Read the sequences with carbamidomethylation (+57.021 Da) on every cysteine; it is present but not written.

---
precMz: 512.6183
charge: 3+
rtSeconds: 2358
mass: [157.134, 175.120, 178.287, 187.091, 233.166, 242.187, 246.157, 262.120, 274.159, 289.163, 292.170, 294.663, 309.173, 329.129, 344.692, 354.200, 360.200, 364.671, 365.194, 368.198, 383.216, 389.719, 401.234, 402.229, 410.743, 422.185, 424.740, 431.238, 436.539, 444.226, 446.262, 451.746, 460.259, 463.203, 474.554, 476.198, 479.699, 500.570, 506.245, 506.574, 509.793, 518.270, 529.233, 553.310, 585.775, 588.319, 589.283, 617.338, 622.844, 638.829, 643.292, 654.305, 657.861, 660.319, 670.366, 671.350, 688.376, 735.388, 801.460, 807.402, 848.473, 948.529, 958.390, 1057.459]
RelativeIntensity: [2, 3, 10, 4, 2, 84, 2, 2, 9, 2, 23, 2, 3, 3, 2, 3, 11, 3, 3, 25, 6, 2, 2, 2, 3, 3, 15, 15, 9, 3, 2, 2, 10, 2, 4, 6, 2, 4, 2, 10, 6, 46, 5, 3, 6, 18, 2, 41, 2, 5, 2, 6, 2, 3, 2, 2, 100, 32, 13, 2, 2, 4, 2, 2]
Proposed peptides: none found

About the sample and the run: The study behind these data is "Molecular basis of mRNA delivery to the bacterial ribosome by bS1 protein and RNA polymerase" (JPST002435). This sample is of Escherichia coli origin. Sample details: fraction: peptide SEC fraction 10. Digested with trypsin. Fragmentation by HCD; spectra measured on Orbitrap Fusion Lumos.